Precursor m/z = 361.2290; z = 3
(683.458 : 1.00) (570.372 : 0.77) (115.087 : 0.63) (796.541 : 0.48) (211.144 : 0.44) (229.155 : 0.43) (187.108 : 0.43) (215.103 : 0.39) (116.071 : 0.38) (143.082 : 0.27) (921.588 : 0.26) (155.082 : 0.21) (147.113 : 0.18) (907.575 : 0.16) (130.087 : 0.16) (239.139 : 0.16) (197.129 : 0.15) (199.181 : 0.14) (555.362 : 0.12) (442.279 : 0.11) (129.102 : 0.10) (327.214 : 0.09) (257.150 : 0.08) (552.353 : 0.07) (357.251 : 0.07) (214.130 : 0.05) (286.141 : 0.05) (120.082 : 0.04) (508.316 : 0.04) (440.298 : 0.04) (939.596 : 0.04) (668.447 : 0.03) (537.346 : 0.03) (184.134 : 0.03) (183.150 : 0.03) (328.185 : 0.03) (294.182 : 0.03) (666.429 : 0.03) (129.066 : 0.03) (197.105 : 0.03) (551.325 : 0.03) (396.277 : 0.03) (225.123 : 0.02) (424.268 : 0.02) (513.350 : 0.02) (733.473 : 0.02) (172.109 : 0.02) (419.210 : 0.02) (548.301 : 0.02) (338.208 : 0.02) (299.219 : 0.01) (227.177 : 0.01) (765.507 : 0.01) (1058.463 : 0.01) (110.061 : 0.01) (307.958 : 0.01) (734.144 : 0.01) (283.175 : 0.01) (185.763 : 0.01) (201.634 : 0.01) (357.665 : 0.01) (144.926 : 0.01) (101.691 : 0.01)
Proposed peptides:
#1 [+42.0106]-LDKIGIPKR [80%]
#2 LDK[+42.0106]IGIPKR [10%]
Ions assigned for the first candidate:
(683.458 : 1.00)[y6+] (570.372 : 0.77)[y5+] (115.087 : 0.63)[unknown] (796.541 : 0.48)[unknown] (211.144 : 0.44)[unknown] (229.155 : 0.43)[unknown] (187.108 : 0.43)[unknown] (215.103 : 0.39)[unknown] (116.071 : 0.38)[unknown] (143.082 : 0.27)[unknown] (921.588 : 0.26)[unknown] (155.082 : 0.21)[unknown] (147.113 : 0.18)[unknown] (907.575 : 0.16)[b8+] (130.087 : 0.16)[unknown] (239.139 : 0.16)[unknown] (197.129 : 0.15)[unknown] (199.181 : 0.14)[unknown] (555.362 : 0.12)[unknown] (442.279 : 0.11)[unknown] (129.102 : 0.10)[unknown] (327.214 : 0.09)[unknown] (257.150 : 0.08)[unknown] (552.353 : 0.07)[unknown] (357.251 : 0.07)[unknown] (214.130 : 0.05)[unknown] (286.141 : 0.05)[unknown] (120.082 : 0.04)[unknown] (508.316 : 0.04)[unknown] (440.298 : 0.04)[unknown] (939.596 : 0.04)[unknown] (668.447 : 0.03)[unknown] (537.346 : 0.03)[unknown] (184.134 : 0.03)[unknown] (183.150 : 0.03)[unknown] (328.185 : 0.03)[unknown] (294.182 : 0.03)[unknown] (666.429 : 0.03)[y6-NH3+] (129.066 : 0.03)[unknown] (197.105 : 0.03)[unknown] (551.325 : 0.03)[b5-H2O+] (396.277 : 0.03)[unknown] (225.123 : 0.02)[unknown] (424.268 : 0.02)[unknown] (513.350 : 0.02)[y4+] (733.473 : 0.02)[unknown] (172.109 : 0.02)[unknown] (419.210 : 0.02)[unknown] (548.301 : 0.02)[unknown] (338.208 : 0.02)[unknown] (299.219 : 0.01)[unknown] (227.177 : 0.01)[unknown] (765.507 : 0.01)[unknown] (1058.463 : 0.01)[unknown] (110.061 : 0.01)[unknown] (307.958 : 0.01)[unknown] (734.144 : 0.01)[unknown] (283.175 : 0.01)[unknown] (185.763 : 0.01)[unknown] (201.634 : 0.01)[unknown] (357.665 : 0.01)[unknown] (144.926 : 0.01)[unknown] (101.691 : 0.01)[unknown]

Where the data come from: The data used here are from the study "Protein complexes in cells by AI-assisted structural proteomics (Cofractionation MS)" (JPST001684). The analysed material came from Bacillus subtilis subsp. subtilis str. 168. For digestion, trypsin was used. Measured on Q Exactive.